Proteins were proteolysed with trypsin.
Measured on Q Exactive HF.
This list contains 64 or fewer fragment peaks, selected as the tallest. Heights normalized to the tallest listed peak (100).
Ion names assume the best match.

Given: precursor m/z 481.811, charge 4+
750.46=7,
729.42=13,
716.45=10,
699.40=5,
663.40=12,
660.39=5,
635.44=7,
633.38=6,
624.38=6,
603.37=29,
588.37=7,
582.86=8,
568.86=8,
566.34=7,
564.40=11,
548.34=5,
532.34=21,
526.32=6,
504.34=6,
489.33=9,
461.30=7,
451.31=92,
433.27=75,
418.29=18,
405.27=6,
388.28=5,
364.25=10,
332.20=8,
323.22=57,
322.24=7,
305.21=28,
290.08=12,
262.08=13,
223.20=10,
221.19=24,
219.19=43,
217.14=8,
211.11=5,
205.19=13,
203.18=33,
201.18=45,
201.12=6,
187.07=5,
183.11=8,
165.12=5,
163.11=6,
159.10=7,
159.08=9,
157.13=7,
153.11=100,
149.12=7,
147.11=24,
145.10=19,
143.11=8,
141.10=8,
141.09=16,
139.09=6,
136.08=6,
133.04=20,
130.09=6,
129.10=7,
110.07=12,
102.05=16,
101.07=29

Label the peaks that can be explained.
305.21 whole tag; 332.20 y3^2; 418.29 b1; 451.31 y1; 489.33 b2; 548.34 y4^2; 566.34 y2; 603.37 b3; 663.40 y3; 716.45 b4

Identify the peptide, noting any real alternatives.
(+304.21)-IANLLK(+304.21)PDK(+304.21)
ID confidence: 0.99

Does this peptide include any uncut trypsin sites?
No.

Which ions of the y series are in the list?
y1, y2, y3 and y4.